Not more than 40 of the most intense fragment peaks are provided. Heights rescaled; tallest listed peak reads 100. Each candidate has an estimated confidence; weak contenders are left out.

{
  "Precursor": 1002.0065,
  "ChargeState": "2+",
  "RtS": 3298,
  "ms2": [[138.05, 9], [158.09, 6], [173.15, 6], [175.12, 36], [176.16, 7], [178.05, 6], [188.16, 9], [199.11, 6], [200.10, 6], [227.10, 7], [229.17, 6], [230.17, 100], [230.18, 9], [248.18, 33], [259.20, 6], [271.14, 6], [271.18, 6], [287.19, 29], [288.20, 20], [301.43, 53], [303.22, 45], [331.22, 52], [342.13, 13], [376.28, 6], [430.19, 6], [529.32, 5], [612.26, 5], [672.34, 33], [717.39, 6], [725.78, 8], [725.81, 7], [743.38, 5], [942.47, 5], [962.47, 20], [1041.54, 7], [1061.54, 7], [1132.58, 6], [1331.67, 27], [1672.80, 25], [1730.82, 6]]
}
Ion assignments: 175.12 y1, 288.20 y2, 717.39 y6, 962.47 y8, 1061.54 y9, 1132.58 y10, 1331.67 y12, 1672.80 y15, 331.22 b1, 672.34 b4, 743.38 b5, 942.47 b7, 1041.54 b8, 158.09 y1-NH3, 271.18 y2-NH3, 303.22 a1, 529.32 a3, 199.11 int PE-CO, 200.10 int AQ, 227.10 int PE, 271.14 int AQA, 342.13 int PED, 430.19 int AQTE, 612.26 int PEDAQA, 230.17 cleaved tag
Top candidate: [TMT6plex]-TPEDAQAVMNAQTEIR
Chance of being right: 99%
Molecular formula: C80[13C]4H140N23[15N]O30S
Calculated monoisotopic mass: 2001.9992 Da
Taxon: Mus musculus
Neutral mass: 2001.998 Da

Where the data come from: Organism(s): Mus musculus. Hippocampus extracted with RIPA; insoluble pellet in 8 M urea/2% SDS, in-gel digestion, TMT labeling, basic pH RP-HPLC into 80 fractions, 2.5 h C18 nanoLC gradient, Q Exactive HF data-dependent MS/MS. The sample: run type: fraction series; material: hippocampus; time: 12 months of age; extract: RIPA-insoluble fraction (8 M urea, 2% SDS); tmt mix: wild type and N40K transgenic; fraction: 29. Enzymatic digestion was performed using trypsin. The instrument was Q Exactive HF, and the fragmentation method was HCD.